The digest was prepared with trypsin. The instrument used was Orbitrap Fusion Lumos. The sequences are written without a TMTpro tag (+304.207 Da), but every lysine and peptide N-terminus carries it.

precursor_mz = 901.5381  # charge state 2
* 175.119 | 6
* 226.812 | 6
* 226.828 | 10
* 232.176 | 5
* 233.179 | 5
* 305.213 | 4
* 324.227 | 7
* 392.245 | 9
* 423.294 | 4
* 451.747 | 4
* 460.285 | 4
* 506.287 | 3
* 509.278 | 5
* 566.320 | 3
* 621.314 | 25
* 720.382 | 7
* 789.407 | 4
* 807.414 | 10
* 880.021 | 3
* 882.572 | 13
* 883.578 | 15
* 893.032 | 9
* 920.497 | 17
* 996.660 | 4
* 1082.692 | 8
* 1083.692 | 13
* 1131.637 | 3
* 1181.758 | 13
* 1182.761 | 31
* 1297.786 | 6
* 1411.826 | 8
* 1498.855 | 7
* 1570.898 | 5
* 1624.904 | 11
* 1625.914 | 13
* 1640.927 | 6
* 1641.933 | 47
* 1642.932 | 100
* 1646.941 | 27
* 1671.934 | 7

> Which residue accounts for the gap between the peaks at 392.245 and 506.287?
The spacing comes out at 114.042. That corresponds to asparagine (N), residue mass 114.043.

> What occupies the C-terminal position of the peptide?
Arginine (R).

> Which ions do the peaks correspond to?
* 175.119 = y1
* 305.213 = tag ion
* 324.227 = internal LPI
* 392.245 = b1
* 423.294 = internal PILV
* 460.285 = y4
* 506.287 = b2
* 621.314 = b3
* 720.382 = b4
* 789.407 = b5-H2O
* 807.414 = b5
* 882.572 = y8
* 920.497 = b6
* 1082.692 = y10
* 1181.758 = y11

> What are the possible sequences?
SNDVSLPILVLTAR (high, 99%)

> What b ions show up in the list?
b1, b2, b3, b4, b5 and b6.

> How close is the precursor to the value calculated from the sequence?
The error is -1.0 ppm, given a calculated m/z of 901.5390.

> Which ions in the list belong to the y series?
y1, y4, y8, y10 and y11.